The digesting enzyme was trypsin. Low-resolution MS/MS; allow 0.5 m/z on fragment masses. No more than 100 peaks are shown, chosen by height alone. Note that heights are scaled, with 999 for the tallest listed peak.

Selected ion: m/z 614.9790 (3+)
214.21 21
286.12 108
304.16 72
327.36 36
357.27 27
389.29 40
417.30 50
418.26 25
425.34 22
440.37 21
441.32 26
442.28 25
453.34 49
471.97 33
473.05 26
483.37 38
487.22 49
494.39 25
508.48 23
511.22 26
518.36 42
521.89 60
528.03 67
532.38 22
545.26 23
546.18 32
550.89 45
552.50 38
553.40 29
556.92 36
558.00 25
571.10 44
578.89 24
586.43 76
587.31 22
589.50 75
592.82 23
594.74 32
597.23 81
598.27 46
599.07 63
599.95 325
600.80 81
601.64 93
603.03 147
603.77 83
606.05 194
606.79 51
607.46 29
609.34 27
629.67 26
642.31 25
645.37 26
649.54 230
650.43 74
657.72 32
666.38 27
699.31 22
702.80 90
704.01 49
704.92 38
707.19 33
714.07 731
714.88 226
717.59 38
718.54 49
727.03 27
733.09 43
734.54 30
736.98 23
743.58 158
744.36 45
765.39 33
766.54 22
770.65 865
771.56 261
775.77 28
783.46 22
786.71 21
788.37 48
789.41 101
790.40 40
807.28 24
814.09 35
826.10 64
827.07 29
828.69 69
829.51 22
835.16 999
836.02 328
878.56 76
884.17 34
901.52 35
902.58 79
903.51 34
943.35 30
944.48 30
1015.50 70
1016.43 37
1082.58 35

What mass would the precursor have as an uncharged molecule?
Taking the proton mass 1.00728 off the m/z and then multiplying by 3 gives 1841.915 Da.

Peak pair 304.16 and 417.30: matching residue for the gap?
A residue mass of 113.08, that of leucine or isoleucine (L/I), matches the observed gap of 113.14.

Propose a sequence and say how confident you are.
SSEIEVGVVTAENPHFK - 99%

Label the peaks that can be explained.
286.12 [b3-H2O] | 304.16 [b3] | 417.30 [b4] | 599.95 [y11++] | 601.64 [b12++] | 645.37 [b6] | 649.54 [y12++ or b13-H2O++] | 714.07 [y13++] | 770.65 [y14++] | 835.16 [y15++]